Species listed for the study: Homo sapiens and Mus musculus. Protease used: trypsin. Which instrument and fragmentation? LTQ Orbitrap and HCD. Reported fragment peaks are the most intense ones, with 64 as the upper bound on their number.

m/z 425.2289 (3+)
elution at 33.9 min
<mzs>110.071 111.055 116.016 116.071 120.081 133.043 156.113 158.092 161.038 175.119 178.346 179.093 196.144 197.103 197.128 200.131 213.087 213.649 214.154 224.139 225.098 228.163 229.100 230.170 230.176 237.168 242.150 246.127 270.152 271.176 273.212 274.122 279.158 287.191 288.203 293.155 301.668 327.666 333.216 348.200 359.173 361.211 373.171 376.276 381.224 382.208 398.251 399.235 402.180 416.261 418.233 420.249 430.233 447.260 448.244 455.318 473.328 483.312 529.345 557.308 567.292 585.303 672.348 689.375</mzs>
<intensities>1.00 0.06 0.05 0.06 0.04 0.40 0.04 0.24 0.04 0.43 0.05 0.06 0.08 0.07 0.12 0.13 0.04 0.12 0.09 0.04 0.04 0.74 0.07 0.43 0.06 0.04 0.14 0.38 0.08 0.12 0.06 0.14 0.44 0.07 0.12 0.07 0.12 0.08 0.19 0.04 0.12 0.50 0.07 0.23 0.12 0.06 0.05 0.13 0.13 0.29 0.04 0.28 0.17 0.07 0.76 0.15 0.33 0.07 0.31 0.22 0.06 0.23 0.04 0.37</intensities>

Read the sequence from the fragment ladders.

Since the precursor at m/z 425.2289 has charge 3+, its neutral mass is 1272.665 Da.

y series, read from the C-terminus, starting from water plus a proton (19.018):
y1 175.119: +156.101 = R
y2 288.203: +113.084 = L/I
y3 416.261: +128.058 = Q
y4 529.345: +113.084 = L/I
y5 689.375: +160.030 = C(+57.02)
Intact peptide (MH+) less the final y ion: 584.30 = an unassigned stretch

Starting from a proton (1.007), the b series reads from the N-terminus:
b1 361.211: +360.204 = M with the terminal +229.16
b2 448.244: +87.033 = S
b3 585.303: +137.059 = H

The matched peptide is [TMT6plex]-MSHC[Carbamidomethyl]IQIR, calculated mass 1272.663 Da. Caveat: nothing in these steps tells L from I.

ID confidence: high, 99%
Ion assignments: 110.071: H immonium, 133.043: C(cam) immonium, 158.092: y1-NH3+, 175.119: y1+, 197.103: internal-SH-CO, 214.154: internal-IQ-CO, 225.098: internal-SH, 230.170: tag ion, 242.150: internal-IQ, 246.127: internal-C[Carbamidomethyl]I-CO, 271.176: y2-NH3+, 274.122: internal-C[Carbamidomethyl]I, 288.203: y2+, 293.155: b3++, 333.216: a1+, 361.211: b1+, 373.171: b4++, 398.251: y3-H2O+, 399.235: y3-NH3+, 402.180: internal-C[Carbamidomethyl]IQ, 416.261: y3+, 420.249: a2+, 430.233: b2-H2O+, 448.244: b2+, 529.345: y4+, 557.308: a3+, 567.292: b3-H2O+, 585.303: b3+, 672.348: y5-NH3+, 689.375: y5+